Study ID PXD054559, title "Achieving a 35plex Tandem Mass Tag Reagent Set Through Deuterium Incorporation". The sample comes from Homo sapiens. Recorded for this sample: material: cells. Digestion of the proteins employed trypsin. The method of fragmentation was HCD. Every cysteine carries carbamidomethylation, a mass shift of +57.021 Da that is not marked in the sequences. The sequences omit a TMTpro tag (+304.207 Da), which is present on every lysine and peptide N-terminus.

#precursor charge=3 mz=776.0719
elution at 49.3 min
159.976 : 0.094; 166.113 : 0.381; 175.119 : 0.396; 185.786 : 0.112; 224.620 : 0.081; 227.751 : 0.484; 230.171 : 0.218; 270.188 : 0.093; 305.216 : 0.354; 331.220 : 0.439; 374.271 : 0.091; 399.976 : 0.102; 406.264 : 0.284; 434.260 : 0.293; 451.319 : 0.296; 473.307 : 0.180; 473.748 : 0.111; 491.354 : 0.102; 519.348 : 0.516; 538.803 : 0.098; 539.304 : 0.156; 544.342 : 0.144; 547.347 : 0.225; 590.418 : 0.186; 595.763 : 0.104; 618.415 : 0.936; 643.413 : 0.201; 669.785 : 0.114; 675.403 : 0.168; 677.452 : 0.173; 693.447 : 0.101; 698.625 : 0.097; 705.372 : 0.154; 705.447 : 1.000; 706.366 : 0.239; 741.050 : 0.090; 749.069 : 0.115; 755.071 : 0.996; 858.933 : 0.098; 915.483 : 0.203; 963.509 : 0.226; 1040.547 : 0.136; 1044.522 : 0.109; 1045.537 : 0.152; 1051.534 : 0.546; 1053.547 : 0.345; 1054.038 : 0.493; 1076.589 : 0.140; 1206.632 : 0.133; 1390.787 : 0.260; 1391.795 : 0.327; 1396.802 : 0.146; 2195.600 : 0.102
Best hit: EIQSSNLETAM(+15.99)SVIGDRR, probability 90%
PTMs: oxidation on M11
Formula: C89[13C]7H165N27[15N]2O35S
Calculated mass: 2325.1919 Da
Error: +0.8 ppm
Explained intensity: 26%
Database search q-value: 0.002
From protein: Huntingtin-interacting protein K (HYPK, Q9NX55)
Position in protein: 46-63
Organism: Homo sapiens
Precursor neutral mass: 2325.194 Da
Order not shown by the fragments: S4-N6, E8-D16
Explained peaks:
519.348,a2
331.220,y2
175.119,y1
166.113,y2++
305.216,cleaved tag
434.260,b1
406.264,a1
963.509,b6
547.347,b2
675.403,b3
1076.589,b7